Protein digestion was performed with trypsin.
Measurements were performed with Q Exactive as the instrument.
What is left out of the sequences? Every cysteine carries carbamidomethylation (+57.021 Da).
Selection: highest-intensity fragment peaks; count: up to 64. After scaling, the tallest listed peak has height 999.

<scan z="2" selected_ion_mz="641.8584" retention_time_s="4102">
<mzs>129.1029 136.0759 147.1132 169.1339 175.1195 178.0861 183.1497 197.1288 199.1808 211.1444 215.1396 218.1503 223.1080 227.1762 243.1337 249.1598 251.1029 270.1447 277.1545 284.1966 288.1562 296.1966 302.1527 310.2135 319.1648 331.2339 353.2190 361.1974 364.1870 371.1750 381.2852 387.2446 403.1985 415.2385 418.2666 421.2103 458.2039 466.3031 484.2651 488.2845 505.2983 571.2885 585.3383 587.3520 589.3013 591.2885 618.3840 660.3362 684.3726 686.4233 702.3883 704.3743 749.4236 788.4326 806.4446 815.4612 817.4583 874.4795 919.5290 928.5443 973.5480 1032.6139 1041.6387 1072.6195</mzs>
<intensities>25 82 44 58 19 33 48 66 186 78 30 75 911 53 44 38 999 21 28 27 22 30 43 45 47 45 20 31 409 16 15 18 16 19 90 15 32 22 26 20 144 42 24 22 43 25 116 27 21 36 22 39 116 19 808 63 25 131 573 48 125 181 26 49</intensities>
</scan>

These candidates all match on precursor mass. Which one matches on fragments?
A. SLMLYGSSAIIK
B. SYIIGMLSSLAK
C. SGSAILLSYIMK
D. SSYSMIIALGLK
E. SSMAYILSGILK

Choice B, SYIIGMLSSLAK.

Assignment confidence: 99%
Fragment annotation:
- 251.1029: b2
- 223.1080: a2
- 806.4446: y8
- 919.5290: y9
- 364.1870: b3
- 199.1808: internal-II-CO
- 1032.6139: y10
- 505.2983: y5
- 618.3840: y6
- 749.4236: y7
- 418.2666: y4
- 136.0759: imm. Y
- 218.1503: y2
- 227.1762: internal-II
- 331.2339: y3
- 147.1132: y1
- 302.1527: internal-IGM
- 249.1598: internal-YI-CO
- 277.1545: internal-YI
- 284.1966: internal-IIG
- 129.1029: y1-H2O
- 288.1562: internal-LSS
- 270.1447: internal-LSS-H2O
- 415.2385: internal-IIGM
- 788.4326: y8-H2O
Likely interfering peptide: LPVVGLITEWR (2+, m/z 641.88): y1 175.1195, b2 211.1444, b3 310.2135, y2 361.1974, b5 466.3031, y4 591.2885, y5 704.3743, y6 817.4583, y7 874.4795, y8 973.5480, y9 1072.6195